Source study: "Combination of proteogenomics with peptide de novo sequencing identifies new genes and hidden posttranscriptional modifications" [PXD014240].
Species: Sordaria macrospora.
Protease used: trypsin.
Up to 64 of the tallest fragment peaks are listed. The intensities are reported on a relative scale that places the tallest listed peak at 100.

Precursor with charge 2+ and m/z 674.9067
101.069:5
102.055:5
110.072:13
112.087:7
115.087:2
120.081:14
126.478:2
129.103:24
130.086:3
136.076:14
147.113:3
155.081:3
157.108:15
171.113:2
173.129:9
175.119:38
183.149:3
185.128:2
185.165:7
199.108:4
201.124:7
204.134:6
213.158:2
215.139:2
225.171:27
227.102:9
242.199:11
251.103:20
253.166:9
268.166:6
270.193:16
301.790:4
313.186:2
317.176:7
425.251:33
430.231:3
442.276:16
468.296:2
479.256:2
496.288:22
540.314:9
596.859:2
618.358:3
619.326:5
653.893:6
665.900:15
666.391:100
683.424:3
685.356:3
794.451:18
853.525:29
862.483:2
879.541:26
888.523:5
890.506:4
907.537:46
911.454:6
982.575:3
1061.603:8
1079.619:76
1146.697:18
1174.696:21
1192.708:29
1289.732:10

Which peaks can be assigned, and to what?
  175.12 y1 +R
  442.28 y4 +PGL
  683.42 y6 +QI
  853.53 y8 +GL
  982.58 y9 +E
  1079.62 y10 +P
  540.31 y10 2+
  1192.71 y11 +I
  596.86 y11 2+
  270.19 b2 +RI
  496.29 b4 +PE
  666.39 b6 +GL
  794.45 b7 +Q
  907.54 b8 +I
  1061.60 b10 +PG
  1174.70 b11 +L
  157.11 y1-H2O
  425.25 y4-NH3
  253.17 b2-NH3
  479.26 b4-NH3
  890.51 b8-NH3
  242.20 a2
  468.30 a4
  879.54 a8
  1146.70 a11
  665.90 precursor-H2O 2+
  155.08 internal-PG
  171.11 internal-GL
  199.11 internal-PE-CO
  227.10 internal-PE
  268.17 internal-IPG
  102.06 Imm-E
  112.09 Imm-R-NH3

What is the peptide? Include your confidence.
1. RIPEGLQIPGLR | high

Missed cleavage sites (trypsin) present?
1 in total, after R1.